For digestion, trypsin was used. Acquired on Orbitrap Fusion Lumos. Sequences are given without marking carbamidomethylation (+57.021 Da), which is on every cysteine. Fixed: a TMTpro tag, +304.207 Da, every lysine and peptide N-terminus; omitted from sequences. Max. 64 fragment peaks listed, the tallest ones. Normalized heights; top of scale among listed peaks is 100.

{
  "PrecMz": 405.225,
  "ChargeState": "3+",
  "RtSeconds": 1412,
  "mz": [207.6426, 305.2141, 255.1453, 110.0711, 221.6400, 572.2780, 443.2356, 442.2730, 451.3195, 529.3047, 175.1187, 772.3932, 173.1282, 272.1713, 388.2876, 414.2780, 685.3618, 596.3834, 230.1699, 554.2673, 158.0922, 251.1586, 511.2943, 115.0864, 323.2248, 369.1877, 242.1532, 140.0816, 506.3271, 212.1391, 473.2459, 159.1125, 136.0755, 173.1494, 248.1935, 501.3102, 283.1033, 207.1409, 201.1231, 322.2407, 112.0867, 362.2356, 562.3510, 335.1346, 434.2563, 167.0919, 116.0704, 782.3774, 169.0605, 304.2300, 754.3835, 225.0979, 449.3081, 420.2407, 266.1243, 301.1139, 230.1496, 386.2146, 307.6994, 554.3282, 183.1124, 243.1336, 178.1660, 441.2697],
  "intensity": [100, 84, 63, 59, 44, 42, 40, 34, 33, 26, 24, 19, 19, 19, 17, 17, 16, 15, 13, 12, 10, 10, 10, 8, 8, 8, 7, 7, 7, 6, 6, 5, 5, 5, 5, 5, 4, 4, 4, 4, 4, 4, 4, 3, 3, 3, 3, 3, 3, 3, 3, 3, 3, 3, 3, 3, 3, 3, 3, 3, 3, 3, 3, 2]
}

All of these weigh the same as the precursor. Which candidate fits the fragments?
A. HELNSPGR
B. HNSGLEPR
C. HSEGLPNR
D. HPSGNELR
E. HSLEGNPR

Candidate E: HSLEGNPR. Count of matched b and y ions: 5 for A, 5 for B, 7 for C, 4 for D and 10 for E.

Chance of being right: 0.99
What each peak is: cleaved tag (305.2141); y2-NH3 (255.1453); immonium H (110.0711); b1^2+ (221.6400); y5 (572.2780); y4 (443.2356); b1 (442.2730); b2 (529.3047); y1 (175.1187); y7 (772.3932); internal SL-CO (173.1282); y2 (272.1713); a1 (414.2780); y6 (685.3618); y5-H2O (554.2673); y1-NH3 (158.0922); b2-H2O (511.2943); y3-NH3 (369.1877); a2 (501.3102); internal EGN-H2O (283.1033); internal SL (201.1231); immonium R-NH3 (112.0867); y7-H2O (754.3835); internal EGN (301.1139); y3 (386.2146); internal SL-H2O (183.1124); internal LE (243.1336)